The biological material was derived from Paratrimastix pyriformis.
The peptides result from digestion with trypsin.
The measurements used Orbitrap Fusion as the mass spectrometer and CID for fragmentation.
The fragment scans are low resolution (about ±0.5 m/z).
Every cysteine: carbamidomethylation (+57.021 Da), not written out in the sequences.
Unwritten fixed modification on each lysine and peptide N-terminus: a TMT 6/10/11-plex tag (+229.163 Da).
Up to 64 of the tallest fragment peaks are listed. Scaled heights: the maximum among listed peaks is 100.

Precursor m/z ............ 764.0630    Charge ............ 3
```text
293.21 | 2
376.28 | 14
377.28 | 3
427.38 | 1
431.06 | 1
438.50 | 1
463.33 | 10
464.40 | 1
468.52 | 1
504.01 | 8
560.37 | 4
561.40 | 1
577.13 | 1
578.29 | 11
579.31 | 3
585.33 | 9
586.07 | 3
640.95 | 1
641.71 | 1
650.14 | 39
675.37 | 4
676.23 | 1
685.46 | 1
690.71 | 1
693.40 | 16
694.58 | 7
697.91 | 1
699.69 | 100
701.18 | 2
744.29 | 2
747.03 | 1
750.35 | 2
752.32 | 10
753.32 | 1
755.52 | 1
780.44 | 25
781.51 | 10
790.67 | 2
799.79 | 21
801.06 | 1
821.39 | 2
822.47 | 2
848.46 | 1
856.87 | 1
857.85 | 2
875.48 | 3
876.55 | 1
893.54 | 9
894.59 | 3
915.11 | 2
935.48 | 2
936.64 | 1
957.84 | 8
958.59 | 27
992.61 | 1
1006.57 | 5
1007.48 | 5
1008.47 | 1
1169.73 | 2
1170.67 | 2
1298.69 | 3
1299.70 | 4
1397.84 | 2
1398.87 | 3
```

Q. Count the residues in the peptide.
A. 16 residues long.

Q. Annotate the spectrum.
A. 376.28 = y_1 | 377.28 = b_1 | 463.33 = y_2 | 464.40 = y_2 M+1 | 560.37 = y_3-H2O | 561.40 = y_3-H2O M+1 | 578.29 = y_3 | 579.31 = y_3 M+1 | 585.33 = b_8++ | 650.14 = b_9++ | 675.37 = y_4-H2O | 676.23 = y_4-H2O M+1 | 693.40 = y_4 | 694.58 = y_4 M+1 | 699.69 = b_10++ | 750.35 = b_4 | 780.44 = y_5 | 781.51 = y_5 M+1 | 790.67 = b_12-H2O++ | 799.79 = b_12++ | 875.48 = y_6-H2O | 876.55 = y_6-H2O M+1 | 893.54 = y_6 | 894.59 = y_6 M+1 | 935.48 = b_6 | 936.64 = b_6 M+1 | 957.84 = y_15++ or b_15++ | 1006.57 = b_7 | 1169.73 = b_8 | 1298.69 = b_9 | 1397.84 = b_10

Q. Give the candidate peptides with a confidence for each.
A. FMEIANAYEVLSDDSK (99%)

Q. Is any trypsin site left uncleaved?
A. None were missed.

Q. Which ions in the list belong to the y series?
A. y1, y2, y3, y4, y5 and y6.